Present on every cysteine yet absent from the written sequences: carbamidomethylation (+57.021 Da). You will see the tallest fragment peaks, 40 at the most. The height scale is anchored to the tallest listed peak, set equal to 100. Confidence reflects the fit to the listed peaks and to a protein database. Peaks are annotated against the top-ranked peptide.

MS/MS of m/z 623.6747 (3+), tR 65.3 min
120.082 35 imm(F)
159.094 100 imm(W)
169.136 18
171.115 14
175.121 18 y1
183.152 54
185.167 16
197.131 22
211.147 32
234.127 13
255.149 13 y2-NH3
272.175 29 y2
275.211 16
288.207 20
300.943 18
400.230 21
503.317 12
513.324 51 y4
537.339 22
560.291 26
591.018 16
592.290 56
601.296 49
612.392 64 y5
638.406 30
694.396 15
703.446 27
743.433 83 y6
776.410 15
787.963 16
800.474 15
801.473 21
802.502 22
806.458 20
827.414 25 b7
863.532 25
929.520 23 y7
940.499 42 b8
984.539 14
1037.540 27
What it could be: {"LDHFLSNLWMVLQPR": "99%"}
PTMs: none; Elemental formula: C87H133N23O21S; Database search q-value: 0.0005; Observed mass: 1868.002 Da; Order taken from the database: L1-N7, L12-Q13

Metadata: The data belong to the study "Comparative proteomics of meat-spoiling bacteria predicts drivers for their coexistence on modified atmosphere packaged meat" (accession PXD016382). Recorded for this sample: material: bacterial cells; medium: meat simulation medium; time: exponential growth phase. Digested with trypsin. The spectra come from Q Exactive HF-X, and fragmentation was by HCD.